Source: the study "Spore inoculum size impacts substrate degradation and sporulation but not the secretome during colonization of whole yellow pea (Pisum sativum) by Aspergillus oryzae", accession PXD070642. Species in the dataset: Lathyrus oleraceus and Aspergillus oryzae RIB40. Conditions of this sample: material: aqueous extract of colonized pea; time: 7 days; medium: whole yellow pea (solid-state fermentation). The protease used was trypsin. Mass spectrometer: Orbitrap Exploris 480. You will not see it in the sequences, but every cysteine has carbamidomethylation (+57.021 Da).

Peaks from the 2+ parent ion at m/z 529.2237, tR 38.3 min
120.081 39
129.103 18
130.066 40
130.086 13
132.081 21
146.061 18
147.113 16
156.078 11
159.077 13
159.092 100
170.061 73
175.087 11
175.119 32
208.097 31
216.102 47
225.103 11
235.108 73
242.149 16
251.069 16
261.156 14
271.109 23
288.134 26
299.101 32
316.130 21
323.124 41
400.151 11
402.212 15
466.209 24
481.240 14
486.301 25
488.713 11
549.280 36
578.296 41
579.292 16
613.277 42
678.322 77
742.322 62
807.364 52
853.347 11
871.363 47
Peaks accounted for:
imm(F)	120.081
imm(W)	159.092
y1	175.119
a2	288.134
b2	316.130
y4-CH4SO	402.212
y4	466.209
y5-CH4SO	549.280
y5	613.277
y6-CH4SO	678.322
y6	742.322
y7-CH4SO	807.364
y7-H2O	853.347
y7	871.363
Peptide: WEEFGM(ox)SR
Estimated probability: 99%
Alternatives: none
Molecular formula: C46H64N12O15S
Error: -0.6 ppm
Backbone bonds with an ion: 5 of 7
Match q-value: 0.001
Source protein: DNA, SC003 (AO090003000638, Q2UKW9)
Protein positions: 615-622
Order taken from the database: G5-S7